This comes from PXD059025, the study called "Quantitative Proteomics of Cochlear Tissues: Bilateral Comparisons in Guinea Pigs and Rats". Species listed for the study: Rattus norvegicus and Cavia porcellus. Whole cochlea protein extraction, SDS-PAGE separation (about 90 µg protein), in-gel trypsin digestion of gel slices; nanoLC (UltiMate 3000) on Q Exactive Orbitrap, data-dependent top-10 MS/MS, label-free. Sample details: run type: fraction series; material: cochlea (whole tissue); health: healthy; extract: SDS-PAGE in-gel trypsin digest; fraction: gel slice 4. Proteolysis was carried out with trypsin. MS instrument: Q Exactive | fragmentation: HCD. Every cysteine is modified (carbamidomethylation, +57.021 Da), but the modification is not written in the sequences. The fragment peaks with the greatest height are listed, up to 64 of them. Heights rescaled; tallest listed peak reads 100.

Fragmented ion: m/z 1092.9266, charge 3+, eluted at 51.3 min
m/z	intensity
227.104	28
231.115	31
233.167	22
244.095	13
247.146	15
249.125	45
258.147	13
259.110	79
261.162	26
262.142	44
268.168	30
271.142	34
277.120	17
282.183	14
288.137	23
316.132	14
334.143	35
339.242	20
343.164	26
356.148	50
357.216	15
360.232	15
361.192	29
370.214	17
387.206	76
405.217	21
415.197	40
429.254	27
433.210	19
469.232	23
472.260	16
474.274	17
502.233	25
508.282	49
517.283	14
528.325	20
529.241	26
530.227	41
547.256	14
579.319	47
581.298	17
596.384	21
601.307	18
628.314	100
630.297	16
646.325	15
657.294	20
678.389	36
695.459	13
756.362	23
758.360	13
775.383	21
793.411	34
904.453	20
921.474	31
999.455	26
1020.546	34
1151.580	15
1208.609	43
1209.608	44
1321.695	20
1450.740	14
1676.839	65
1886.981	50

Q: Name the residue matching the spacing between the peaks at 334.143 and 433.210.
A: The step is 99.067; valine (V) has residue mass 99.068 and matches it.

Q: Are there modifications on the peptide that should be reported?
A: No modifications to list.

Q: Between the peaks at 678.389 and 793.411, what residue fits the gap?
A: Gap 115.022: aspartate (D), residue mass 115.027.

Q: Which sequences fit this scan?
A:
- EFGVNVFIVSVAKPIPEELGMVQDVAFVDK, probability 99%

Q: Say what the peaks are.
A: 628.314 (b(6)-H2O+); 259.110 (b(2)-H2O+); 1676.839 (y(15)+); 356.148 (int PEE); 1886.981 (y(17)+); 508.282 (y(4)+); 579.319 (y(5)+); 249.125 (a(2)+); 262.142 (y(2)+); 1209.608 (y(11)+ isotope); 1208.609 (y(11)+); 530.227 (b(5)-NH3+); 415.197 (b(4)-H2O+); 678.389 (y(6)+); 334.143 (b(3)+); 793.411 (y(7)+); 1020.546 (y(9)+); 271.142 (int GVN); 921.474 (y(8)+); 361.192 (int NVF); 227.104 (int PE); 343.164 (int VQD); 529.241 (b(5)-H2O+); 261.162 (int FI); 469.232 (int IPEE); 233.167 (int FI-CO); 775.383 (b(7)-H2O+); 405.217 (a(4)+); 1321.695 (y(12)+); 904.453 (y(8)-NH3+); 657.294 (int PEELGM); 339.242 (int KPI); 433.210 (b(4)+); 277.120 (b(2)+); 370.214 (int GVNV); 474.274 (int NVFI); 646.325 (b(6)+); 357.216 (int VSVA); 360.232 (int VFI); 1151.580 (y(10)+); 247.146 (int VF); 316.132 (b(3)-H2O+); 547.256 (b(5)+); 1450.740 (y(13)+); 258.147 (int SVA); 244.095 (int QD)

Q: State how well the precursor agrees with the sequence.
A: Theory gives m/z 1092.9123; the error is then +13.0 ppm.